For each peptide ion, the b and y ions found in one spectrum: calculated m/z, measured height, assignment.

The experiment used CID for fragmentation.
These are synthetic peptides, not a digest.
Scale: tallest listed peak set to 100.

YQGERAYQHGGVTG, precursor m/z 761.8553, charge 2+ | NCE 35
```
292.1292[2] = b2
390.1983[2] = y5
434.7010[1] = b7++
478.1932[1] = b4
527.2573[12] = y6
567.2598[13] = b9++
595.7705[20] = b10++
616.2944[7] = y12++
624.2812[53] = b11++
634.2944[3] = b5
655.3158[2] = y7
673.8154[100] = b12++
680.3237[1] = y13++
705.3315[4] = b6
724.3393[27] = b13++
818.3792[2] = y8
868.3948[11] = b7
889.4163[2] = y9
996.4534[36] = b8
1045.5173[4] = y10
1133.5123[24] = b9
1190.5337[2] = b10
1231.5814[8] = y12
```

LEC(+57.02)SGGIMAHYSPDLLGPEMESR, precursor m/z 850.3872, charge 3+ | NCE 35
```
326.1420[2] = y5++
374.6683[5] = y6++
391.1936[1] = y3
403.1646[5] = b3
459.7211[3] = y8++
490.1966[1] = b4
516.2631[1] = y9++
522.2341[3] = y4
528.7337[1] = b10++
547.2181[1] = b5
604.2396[2] = b6
610.2654[1] = b11++
622.3030[19] = y11++
651.2767[2] = y5
653.7814[9] = b12++
665.8190[3] = y12++
717.3236[4] = b7
747.3506[2] = y13++
748.3294[41] = y6
759.8212[12] = b14++
805.3509[100] = y7
815.8801[7] = y14++
816.3633[39] = b15++
872.9053[43] = b16++
901.4160[30] = b17++
916.9189[17] = y16++
918.4349[25] = y8
919.4012[11] = b9
973.4609[3] = y17++
1001.9717[11] = y18++
1014.4637[2] = b19++
1030.4824[18] = y19++
1031.5190[12] = y9
1056.4601[2] = b10
1073.9984[32] = y20++
1079.9839[1] = b20++
1144.5052[3] = b21++
1146.5459[4] = y10
1154.0138[80] = y21++
1188.0212[1] = b22++
1218.5350[3] = y22++
1219.5234[2] = b11
1243.5988[13] = y11
1306.5554[9] = b12
1330.6307[4] = y12
1493.6941[2] = y13
1631.7192[1] = b15
1801.8248[1] = b17
```

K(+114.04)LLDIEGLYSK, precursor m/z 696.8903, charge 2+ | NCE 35
```
234.1448[7] = y2
356.2292[26] = b2
397.2082[25] = y3
469.3133[40] = b3
510.2922[4] = y4
567.3137[25] = y5
584.3402[16] = b4
623.8375[1] = b10++
809.4404[29] = y7
826.4669[14] = b6
883.4883[2] = b7
924.4673[59] = y8
996.5724[20] = b8
1037.5514[100] = y9
1150.6354[8] = y10
1159.6357[12] = b9
1246.6677[5] = b10
```

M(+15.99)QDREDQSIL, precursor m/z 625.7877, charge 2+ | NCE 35
```
245.1860[3] = y2
332.2180[2] = y3
391.1282[1] = b3
460.2766[11] = y4
503.6984[49] = b8++
547.2293[21] = b4
552.2700[58] = y9++
560.2404[100] = b9++
676.2719[2] = b5
791.2988[5] = b6
860.4472[1] = y7
919.3574[14] = b7
975.4742[2] = y8
1006.3895[18] = b8
1119.4735[2] = b9
```

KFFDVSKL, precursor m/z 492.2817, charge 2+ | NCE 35
```
260.1969[13] = y2
276.1707[10] = b2
347.2289[14] = y3
362.6869[2] = b6++
423.2391[9] = b3
426.7343[18] = b7++
428.2342[7] = y7++
446.2973[45] = y4
538.2660[41] = b4
561.3243[14] = y5
637.3344[25] = b5
708.3926[59] = y6
724.3665[48] = b6
852.4614[24] = b7
855.4611[100] = y7
```

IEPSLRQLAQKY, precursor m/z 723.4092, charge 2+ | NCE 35
```
243.1339[3] = b2
310.1761[7] = y2
438.2347[3] = y3
509.2718[4] = y4
510.3035[1] = y8++
568.8248[4] = b10++
602.3458[100] = y10++
622.3559[2] = y5
632.8723[13] = b11++
666.8671[4] = y11++
696.4039[5] = b6
824.4625[2] = b7
906.5156[4] = y7
937.5466[12] = b8
1008.5837[16] = b9
1019.5997[1] = y8
1106.6317[2] = y9
1136.6422[27] = b10
1203.6844[17] = y10
```

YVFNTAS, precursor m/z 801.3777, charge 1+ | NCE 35
```
263.1390[2] = b2
392.1776[5] = y4
410.2074[2] = b3
524.2504[16] = b4
539.2460[24] = y5
625.2980[62] = b5
696.3351[100] = b6
```

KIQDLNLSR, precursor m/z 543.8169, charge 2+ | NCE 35
```
175.1190[3] = y1
242.1863[9] = b2
243.1396[1] = b4++
245.1426[1] = y4++
262.1510[6] = y2
370.2449[4] = b3
375.2350[5] = y3
413.2451[2] = b7++
423.2274[2] = y7++
479.7694[9] = y8++
485.2718[31] = b4
489.2780[18] = y4
598.3559[4] = b5
602.3621[58] = y5
712.3988[2] = b6
717.3890[45] = y6
825.4828[4] = b7
845.4476[100] = y7
912.5149[4] = b8
958.5316[62] = y8
```

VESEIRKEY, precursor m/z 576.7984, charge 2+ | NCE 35
```
182.0812[3] = y1
229.1183[15] = b2
298.1635[2] = y4++
311.1237[1] = y2
316.1503[3] = b3
354.7056[6] = y5++
419.2269[2] = y6++
421.7402[2] = b7++
439.2187[4] = y3
445.1929[3] = b4
462.7429[100] = y7++
486.2614[46] = b8++
527.2642[33] = y8++
558.2770[12] = b5
595.3198[11] = y4
708.4039[20] = y5
714.3781[6] = b6
837.4465[7] = y6
842.4730[15] = b7
924.4785[51] = y7
971.5156[2] = b8
1053.5211[4] = y8
```

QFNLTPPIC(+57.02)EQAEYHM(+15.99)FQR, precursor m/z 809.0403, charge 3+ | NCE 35
```
276.1343[1] = b2
390.1772[1] = b3
503.2613[1] = b4
597.2814[2] = y4
604.3090[5] = b5
613.2746[1] = y9++
734.3403[2] = y5
862.8796[2] = y13++
911.4985[100] = b8
961.9298[34] = y15++
1018.4719[8] = y16++
1026.4462[1] = y7
1075.4933[9] = y17++
```

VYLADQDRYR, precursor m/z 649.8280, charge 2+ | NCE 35
```
263.1390[28] = b2
338.1823[34] = y2
369.1881[100] = y5++
376.2231[13] = b3
426.7016[10] = y6++
447.2602[15] = b4
462.2201[13] = y7++
494.2834[82] = y3
518.7621[20] = y8++
562.2871[23] = b5
600.2938[13] = y9++
609.3104[7] = y4
690.3457[3] = b6
737.3689[18] = y5
805.3727[28] = b7
852.3959[7] = y6
923.4330[5] = y7
961.4738[11] = b8
1036.5171[3] = y8
1124.5371[16] = b9
```

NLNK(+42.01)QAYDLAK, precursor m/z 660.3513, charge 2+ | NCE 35
```
218.1499[9] = y2
228.1343[20] = b2
331.2340[12] = y3
342.1772[7] = b3
446.2609[40] = y4
489.7664[7] = y8++
495.2380[10] = b8++
512.2827[39] = b4
546.7878[89] = y9++
551.7800[2] = b9++
603.3299[32] = y10++
609.3243[44] = y5
640.3413[18] = b5
680.3614[58] = y6
711.3784[15] = b6
808.4199[65] = y7
874.4418[15] = b7
978.5255[50] = y8
989.4687[14] = b8
1092.5684[100] = y9
1102.5527[12] = b9
1173.5898[20] = b10
```

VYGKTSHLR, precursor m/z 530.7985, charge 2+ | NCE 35
```
175.1190[13] = y1
263.1390[13] = b2
288.2030[6] = y2
320.1605[7] = b3
371.2219[9] = y6++
387.2007[1] = b7++
399.7327[83] = y7++
425.2619[10] = y3
448.2554[15] = b4
481.2643[94] = y8++
512.2939[97] = y4
549.3031[8] = b5
613.3416[100] = y5
636.3351[1] = b6
741.4366[13] = y6
773.3940[5] = b7
798.4581[89] = y7
886.4781[10] = b8
961.5214[2] = y8
```